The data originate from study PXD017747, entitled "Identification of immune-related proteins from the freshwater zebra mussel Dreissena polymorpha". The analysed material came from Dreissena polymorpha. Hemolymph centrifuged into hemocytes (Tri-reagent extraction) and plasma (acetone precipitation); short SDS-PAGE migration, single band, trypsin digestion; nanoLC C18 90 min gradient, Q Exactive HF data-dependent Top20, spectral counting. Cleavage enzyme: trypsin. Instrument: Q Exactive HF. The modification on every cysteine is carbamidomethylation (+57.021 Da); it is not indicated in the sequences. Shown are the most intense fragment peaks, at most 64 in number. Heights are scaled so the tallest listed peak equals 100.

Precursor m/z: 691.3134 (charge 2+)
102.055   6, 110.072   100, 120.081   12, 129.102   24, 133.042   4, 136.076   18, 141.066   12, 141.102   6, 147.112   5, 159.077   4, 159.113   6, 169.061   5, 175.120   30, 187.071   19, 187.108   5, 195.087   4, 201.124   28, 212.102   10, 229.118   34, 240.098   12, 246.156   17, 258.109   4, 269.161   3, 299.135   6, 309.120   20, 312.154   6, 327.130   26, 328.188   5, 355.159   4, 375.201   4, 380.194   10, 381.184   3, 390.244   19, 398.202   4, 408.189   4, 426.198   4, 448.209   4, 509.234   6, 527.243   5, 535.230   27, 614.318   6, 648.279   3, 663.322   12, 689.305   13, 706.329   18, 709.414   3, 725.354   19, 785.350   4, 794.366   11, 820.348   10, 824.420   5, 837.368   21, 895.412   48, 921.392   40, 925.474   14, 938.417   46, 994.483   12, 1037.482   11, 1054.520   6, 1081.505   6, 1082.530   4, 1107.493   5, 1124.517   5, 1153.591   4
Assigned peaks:
  175.120 y1 +R
  246.156 y2 +A
  375.201 y3 +E
  535.230 y4 +C
  706.329 y5 +K[Carbamyl]
  837.368 y6 +M
  938.417 y7 +T
  1037.482 y8 +V
  1124.517 y9 +S
  187.071 b2 +EG
  258.109 b3 +A
  689.305 y5-17
  820.348 y6-17
  921.392 y7-17
  1107.493 y9-17
  169.061 b2-18
  240.098 b3-18
  327.130 b4-18
  426.198 b5-18
  527.243 b6-18
  102.055 a1
  159.077 a2
  133.042 Imm-C(cam)
Candidate: EGASVTMK[Carbamyl]CEAR
Match probability: 0.90
Elemental formula: C53H92N18O21S2
Bond coverage: 10 of 11
Neutral mass: 1380.612 Da
Residues whose order the peaks leave open: E1-G2